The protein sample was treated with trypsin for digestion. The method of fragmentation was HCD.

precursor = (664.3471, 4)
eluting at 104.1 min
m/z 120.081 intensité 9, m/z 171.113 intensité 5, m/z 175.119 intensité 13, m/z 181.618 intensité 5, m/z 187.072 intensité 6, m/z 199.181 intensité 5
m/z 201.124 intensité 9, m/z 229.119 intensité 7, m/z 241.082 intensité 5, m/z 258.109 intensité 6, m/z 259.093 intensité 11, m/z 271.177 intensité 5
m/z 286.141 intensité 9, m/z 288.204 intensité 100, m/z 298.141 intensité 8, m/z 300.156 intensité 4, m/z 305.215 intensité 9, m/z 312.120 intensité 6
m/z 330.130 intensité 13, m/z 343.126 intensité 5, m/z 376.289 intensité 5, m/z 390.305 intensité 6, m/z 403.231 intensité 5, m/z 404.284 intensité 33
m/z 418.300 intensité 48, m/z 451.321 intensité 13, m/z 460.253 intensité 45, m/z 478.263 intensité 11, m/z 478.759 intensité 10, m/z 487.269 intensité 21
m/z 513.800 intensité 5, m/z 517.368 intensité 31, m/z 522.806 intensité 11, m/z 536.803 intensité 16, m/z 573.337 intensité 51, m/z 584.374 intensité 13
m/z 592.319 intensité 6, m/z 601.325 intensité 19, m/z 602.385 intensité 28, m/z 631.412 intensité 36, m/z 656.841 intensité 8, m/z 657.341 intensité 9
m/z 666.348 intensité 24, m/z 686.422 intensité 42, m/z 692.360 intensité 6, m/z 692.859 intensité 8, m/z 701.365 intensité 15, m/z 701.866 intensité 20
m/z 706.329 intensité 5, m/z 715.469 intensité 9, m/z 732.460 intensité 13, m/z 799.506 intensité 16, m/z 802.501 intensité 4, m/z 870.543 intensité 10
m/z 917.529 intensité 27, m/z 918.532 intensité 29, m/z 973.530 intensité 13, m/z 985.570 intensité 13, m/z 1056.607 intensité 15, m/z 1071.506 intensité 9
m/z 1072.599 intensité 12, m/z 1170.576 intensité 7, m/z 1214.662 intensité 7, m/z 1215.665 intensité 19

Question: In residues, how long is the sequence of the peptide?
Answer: Peptide length = 22 residues.

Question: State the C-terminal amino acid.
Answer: Arginine [R].

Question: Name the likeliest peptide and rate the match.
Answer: (tmtpro)-VLNTGS(ph)DVEEAVADALLLGDIR - probable, 95%

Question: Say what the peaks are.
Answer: internal AV 171.113, y(1) 175.119, internal AD 187.072, internal VE-CO 201.124, internal VE 229.119, internal EE-H2O 241.082, internal ADA 258.109, internal EE 259.093, y(2)-NH3 271.177, internal VAD 286.141, y(2) 288.204, internal EAV 300.156, cleaved tag 305.215, internal EEA-H2O 312.120, internal EEA 330.130, a(1) 376.289, y(3) 403.231, b(1) 404.284, y(4) 460.253, b(2) 517.368, y(5) 573.337, b(3) 631.412, y(6) 686.422, b(4) 732.460, y(7) 799.506, y(8) 870.543, b(7)-H3PO4 973.530, y(9) 985.570, y(10) 1056.607, b(7) 1071.506, b(8)-H3PO4 1072.599, b(8) 1170.576